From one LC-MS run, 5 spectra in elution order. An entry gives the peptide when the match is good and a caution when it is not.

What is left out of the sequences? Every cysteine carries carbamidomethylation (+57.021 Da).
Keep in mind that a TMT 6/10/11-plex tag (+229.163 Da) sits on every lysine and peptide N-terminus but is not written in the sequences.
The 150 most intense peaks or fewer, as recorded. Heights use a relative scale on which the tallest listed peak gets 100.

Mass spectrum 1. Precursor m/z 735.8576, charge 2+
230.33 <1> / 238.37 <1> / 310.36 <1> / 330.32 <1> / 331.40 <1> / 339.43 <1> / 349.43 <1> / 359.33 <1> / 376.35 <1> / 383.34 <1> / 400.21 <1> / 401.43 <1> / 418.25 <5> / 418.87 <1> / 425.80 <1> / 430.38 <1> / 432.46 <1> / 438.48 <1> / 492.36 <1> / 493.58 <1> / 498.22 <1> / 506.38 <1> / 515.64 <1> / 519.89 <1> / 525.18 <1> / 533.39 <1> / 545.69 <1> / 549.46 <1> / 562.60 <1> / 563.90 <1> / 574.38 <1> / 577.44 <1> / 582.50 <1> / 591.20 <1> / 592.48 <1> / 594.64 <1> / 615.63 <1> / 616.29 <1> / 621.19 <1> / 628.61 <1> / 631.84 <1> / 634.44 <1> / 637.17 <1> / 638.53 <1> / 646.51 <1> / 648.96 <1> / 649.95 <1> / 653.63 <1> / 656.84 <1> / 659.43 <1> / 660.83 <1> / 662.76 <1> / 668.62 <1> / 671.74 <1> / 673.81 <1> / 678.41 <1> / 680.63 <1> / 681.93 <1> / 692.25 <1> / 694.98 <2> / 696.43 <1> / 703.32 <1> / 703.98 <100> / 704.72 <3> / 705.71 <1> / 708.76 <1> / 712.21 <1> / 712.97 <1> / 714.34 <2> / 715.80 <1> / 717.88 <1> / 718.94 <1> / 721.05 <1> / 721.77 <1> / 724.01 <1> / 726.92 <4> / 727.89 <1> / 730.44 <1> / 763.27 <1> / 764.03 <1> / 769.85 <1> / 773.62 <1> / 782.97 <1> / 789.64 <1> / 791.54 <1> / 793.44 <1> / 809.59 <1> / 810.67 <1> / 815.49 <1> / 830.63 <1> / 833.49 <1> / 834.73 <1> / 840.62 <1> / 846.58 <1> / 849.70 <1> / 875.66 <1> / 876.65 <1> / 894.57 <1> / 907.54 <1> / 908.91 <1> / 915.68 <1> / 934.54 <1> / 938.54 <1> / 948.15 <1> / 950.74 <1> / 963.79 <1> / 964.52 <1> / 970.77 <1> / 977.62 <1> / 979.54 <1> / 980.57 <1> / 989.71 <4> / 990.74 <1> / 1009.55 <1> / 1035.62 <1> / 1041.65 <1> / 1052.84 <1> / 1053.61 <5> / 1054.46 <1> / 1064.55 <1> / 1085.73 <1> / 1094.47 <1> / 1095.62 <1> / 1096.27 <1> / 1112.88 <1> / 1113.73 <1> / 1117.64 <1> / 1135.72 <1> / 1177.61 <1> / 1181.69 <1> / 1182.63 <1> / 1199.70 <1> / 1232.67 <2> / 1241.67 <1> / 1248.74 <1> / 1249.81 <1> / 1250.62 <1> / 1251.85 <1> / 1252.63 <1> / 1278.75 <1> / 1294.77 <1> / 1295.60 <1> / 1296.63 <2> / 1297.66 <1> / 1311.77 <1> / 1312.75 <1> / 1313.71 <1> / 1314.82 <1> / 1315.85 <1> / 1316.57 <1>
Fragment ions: 418.25 = y3, 1053.61 = b7, 1296.63 = b9, 726.92 = precursor-H2O^2, 1054.46 = b7+i, 1297.66 = b9+i
Best hit: EAFTIM(+15.99)DQN(+0.98)R 60% or EAFTIM(+15.99)DQ(+0.98)NR 20%
Same sequence; the site is what is uncertain.
Measured neutral mass: 1469.701 Da

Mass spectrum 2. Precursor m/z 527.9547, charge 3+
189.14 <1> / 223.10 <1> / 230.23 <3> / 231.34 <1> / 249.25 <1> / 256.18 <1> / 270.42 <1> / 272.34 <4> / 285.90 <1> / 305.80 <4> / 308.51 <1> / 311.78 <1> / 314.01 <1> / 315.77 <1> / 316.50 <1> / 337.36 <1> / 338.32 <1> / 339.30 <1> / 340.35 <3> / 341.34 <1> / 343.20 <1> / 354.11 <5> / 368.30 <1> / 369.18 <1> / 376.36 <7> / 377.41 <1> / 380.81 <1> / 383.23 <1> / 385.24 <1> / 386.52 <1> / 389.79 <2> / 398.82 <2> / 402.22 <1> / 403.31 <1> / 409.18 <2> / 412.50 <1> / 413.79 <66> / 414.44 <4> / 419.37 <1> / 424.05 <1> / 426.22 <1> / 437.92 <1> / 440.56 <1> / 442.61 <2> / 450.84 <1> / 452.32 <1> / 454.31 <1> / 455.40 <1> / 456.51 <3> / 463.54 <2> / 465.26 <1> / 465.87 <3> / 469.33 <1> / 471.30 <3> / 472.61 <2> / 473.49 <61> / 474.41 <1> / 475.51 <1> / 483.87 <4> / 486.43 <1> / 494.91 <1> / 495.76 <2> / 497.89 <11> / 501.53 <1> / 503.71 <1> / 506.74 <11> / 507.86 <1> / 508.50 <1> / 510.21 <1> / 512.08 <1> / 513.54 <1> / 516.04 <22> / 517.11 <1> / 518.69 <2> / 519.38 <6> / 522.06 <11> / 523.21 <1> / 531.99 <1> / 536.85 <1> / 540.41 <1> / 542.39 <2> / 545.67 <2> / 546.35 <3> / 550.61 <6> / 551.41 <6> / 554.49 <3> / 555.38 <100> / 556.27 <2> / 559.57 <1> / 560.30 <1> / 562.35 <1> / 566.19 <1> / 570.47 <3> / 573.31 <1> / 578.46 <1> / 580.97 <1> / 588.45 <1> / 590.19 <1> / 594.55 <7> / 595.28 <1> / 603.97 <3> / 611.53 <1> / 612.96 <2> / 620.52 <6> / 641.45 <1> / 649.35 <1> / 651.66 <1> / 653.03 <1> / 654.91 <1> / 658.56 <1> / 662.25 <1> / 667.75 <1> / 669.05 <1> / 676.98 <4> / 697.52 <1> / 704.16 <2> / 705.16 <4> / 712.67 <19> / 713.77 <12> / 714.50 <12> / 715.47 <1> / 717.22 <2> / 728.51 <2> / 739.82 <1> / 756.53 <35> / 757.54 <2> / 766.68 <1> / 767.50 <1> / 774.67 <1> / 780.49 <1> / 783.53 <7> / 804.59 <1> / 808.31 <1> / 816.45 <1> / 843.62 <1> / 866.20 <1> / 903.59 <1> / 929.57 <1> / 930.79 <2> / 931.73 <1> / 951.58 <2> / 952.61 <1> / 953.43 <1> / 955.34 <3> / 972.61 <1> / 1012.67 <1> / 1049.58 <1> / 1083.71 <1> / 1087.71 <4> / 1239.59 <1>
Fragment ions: 376.36 = y1, 473.49 = y2, 305.80 = y3^2, 413.79 = y5^2, 471.30 = y6^2, 506.74 = y7^2, 620.52 = y9^2, 570.47 = b3, 756.53 = b5, 555.38 = b8^2, 603.97 = b9^2, 497.89 = y7-H2O^2, 546.35 = b8-H2O^2, 522.06 = precursor-H2O^3, 377.41 = y1+i, 474.41 = y2+i, 757.54 = b5+i
Best hit: IINADSEDPK and a sodium ion in place of a proton (+21.982 Da), position not fixed by the fragments 90%
Organism: Mus musculus | Measured neutral mass: 1580.842 Da

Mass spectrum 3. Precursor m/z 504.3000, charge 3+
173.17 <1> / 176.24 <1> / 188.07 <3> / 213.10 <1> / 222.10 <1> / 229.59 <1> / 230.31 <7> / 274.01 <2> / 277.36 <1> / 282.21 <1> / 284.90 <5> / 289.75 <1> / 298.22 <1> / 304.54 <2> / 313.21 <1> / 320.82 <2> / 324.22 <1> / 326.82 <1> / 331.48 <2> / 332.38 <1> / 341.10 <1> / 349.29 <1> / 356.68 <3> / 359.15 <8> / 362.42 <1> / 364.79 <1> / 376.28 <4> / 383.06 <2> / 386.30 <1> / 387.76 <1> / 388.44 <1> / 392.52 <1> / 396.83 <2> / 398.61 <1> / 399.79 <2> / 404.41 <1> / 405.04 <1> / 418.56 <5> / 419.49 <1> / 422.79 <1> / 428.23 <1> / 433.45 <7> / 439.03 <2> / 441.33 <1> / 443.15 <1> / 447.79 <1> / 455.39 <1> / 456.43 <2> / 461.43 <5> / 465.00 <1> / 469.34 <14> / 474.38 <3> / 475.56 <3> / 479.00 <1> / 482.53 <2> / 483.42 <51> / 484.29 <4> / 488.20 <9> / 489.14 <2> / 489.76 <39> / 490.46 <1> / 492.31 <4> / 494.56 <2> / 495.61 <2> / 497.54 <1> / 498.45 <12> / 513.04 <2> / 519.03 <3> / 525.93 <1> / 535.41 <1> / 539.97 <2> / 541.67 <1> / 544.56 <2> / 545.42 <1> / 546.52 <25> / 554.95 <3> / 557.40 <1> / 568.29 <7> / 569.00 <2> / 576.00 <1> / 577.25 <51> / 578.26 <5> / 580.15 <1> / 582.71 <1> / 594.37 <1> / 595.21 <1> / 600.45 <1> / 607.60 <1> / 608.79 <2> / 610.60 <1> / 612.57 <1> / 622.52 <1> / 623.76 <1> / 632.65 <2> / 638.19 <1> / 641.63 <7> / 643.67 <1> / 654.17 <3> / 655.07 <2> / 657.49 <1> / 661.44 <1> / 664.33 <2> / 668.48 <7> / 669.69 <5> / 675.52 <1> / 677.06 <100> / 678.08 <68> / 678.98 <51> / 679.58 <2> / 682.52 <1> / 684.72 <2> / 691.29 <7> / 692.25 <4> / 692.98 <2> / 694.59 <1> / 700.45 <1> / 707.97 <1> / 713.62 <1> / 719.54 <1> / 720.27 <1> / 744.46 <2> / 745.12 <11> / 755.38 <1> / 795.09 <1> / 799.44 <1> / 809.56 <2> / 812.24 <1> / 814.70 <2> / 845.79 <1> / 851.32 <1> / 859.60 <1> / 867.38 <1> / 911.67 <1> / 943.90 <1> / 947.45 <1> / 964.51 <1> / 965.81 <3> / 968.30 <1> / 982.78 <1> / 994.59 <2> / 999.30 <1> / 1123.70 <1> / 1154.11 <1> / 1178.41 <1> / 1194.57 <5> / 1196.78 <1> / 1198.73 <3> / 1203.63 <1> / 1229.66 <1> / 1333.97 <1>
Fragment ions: 376.28 = y1, 433.45 = y2, 546.52 = y3, 399.79 = y5^2, 456.43 = y6^2, 577.25 = y8^2, 965.81 = b6, 483.42 = b6^2, 539.97 = b7^2, 469.34 = b2-H2O, 474.38 = b6-H2O^2, 498.45 = precursor-H2O^3
Best hit: EQLLTELGK, carrying a sodium ion in place of a proton (+21.982 Da) at an undetermined site 90%
Organism: Mus musculus | Measured neutral mass: 1509.878 Da

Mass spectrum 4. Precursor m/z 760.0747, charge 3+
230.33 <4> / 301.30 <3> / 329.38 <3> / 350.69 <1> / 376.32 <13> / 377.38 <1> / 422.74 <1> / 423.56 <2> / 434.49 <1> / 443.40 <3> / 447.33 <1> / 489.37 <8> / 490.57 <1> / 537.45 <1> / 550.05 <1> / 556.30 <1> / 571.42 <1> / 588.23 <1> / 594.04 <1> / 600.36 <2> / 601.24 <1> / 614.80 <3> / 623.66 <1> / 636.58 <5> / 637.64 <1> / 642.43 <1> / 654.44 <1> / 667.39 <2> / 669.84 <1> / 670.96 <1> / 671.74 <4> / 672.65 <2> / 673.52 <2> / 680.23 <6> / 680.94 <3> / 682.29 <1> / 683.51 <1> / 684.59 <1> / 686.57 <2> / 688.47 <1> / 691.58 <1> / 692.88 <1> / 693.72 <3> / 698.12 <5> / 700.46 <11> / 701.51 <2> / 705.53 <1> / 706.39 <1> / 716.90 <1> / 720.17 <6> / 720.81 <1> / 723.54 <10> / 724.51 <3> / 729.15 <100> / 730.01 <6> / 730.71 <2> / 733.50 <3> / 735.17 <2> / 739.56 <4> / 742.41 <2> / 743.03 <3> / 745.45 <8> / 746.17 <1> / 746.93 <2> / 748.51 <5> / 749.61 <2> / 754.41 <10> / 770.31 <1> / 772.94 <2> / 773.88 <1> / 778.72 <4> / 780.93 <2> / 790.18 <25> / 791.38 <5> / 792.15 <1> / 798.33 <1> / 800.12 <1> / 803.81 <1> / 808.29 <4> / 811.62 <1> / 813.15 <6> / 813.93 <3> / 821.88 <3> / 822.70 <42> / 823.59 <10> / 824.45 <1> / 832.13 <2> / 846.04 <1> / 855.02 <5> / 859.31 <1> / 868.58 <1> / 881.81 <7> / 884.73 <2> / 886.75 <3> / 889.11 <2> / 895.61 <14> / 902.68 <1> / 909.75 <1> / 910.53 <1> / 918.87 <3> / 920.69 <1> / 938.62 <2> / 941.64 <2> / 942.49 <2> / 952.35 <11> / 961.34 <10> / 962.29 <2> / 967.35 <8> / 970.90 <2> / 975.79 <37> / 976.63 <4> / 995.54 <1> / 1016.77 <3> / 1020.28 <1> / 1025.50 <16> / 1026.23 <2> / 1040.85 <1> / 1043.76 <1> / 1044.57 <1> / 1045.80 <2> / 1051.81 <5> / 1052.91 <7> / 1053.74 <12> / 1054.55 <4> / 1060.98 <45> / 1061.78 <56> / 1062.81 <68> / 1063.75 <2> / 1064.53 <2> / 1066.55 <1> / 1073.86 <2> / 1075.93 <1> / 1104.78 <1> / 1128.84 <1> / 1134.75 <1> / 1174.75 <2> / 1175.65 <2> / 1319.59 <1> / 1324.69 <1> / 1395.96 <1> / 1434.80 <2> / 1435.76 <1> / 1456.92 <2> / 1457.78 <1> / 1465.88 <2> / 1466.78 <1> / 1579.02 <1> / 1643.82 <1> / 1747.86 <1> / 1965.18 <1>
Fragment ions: 376.32 = y1, 489.37 = y2, 636.58 = y3, 723.54 = y4, 822.70 = y5, 698.12 = y11^2, 733.50 = y12^2, 790.18 = y13^2, 975.79 = y16^2, 329.38 = b1, 443.40 = b2, 700.46 = b4, 729.15 = b12^2, 821.88 = b14^2, 895.61 = b15^2, 952.35 = b16^2, 301.30 = a1, 754.41 = precursor-H2O^3, 377.38 = y1+i, 490.57 = y2+i, 637.64 = y3+i, 701.51 = b4+i, 823.59 = y5+i
Best hit: VNQELAGYTGGDVSFIK with a sodium ion in place of a proton (+21.982 Da); the site is not settled 90%
Organism: Mus musculus | Measured neutral mass: 2277.202 Da

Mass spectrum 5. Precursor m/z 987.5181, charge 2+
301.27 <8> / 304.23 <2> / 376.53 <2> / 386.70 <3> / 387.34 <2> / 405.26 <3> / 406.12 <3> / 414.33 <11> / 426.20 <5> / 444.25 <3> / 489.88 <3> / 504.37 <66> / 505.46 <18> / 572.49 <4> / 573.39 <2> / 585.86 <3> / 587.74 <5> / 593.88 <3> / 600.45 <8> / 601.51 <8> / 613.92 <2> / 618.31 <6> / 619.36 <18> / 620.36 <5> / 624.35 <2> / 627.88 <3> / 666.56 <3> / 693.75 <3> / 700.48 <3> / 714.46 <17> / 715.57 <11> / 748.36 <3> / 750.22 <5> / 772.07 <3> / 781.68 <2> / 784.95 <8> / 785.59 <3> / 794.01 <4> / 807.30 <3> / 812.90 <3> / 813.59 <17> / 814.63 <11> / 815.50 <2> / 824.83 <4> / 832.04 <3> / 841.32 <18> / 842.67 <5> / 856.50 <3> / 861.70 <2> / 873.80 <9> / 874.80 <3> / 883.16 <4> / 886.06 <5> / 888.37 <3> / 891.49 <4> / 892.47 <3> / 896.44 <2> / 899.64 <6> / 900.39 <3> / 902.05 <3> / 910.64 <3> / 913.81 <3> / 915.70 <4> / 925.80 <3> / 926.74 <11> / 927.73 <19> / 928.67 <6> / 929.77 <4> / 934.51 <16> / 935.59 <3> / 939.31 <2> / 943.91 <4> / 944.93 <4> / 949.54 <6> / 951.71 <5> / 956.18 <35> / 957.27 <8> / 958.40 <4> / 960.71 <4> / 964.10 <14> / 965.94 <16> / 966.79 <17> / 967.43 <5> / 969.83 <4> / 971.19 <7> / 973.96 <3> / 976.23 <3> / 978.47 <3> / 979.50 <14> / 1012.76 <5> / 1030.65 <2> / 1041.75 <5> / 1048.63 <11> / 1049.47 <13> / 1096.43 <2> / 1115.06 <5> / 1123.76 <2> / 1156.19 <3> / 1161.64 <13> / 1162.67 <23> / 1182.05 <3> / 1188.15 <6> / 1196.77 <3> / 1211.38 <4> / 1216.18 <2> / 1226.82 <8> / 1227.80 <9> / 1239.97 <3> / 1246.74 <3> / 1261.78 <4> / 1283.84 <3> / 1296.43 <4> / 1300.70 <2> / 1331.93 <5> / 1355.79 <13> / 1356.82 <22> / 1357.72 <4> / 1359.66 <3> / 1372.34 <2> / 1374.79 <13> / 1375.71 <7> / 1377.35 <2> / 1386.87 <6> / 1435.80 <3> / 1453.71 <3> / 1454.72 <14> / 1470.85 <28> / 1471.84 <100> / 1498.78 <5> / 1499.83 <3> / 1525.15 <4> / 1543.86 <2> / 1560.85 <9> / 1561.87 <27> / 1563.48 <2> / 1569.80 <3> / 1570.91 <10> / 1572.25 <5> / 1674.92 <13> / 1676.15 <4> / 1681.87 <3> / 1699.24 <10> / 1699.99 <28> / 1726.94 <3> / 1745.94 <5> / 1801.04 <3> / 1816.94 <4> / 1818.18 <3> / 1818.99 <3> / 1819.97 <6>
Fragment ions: 304.23 = y2, 405.26 = y3, 504.37 = y4, 619.36 = y5, 748.36 = y6, 934.51 = y7, 1048.63 = y8, 1161.64 = y9, 1374.79 = y11, 1560.85 = y12, 301.27 = b1, 414.33 = b2, 600.45 = b3, 714.46 = b4, 813.59 = b5, 926.74 = b6, 1226.82 = b8, 1355.79 = b9, 1470.85 = b10, 387.34 = y3-H2O, 1356.82 = y11-H2O, 1453.71 = b10-NH3, 572.49 = a3, 785.59 = a5, 505.46 = y4+i, 620.36 = y5+i, 814.63 = b5+i, 935.59 = y7+i, 1375.71 = y11+i
Best hit: AIWNVINWEN(+0.98)VTER 90% or AIWNVIN(+0.98)WENVTER 5%
Same sequence; the site is what is uncertain.
Precursor error: +0.3 ppm | Organism: Mus musculus | Measured neutral mass: 1973.022 Da

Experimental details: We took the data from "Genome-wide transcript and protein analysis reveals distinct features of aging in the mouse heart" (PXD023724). Sample from Mus musculus. Cleavage enzyme: trypsin. Fragmentation by CID; spectra measured on Orbitrap Fusion. Fragments were measured at unit resolution, so match them within 0.5 m/z.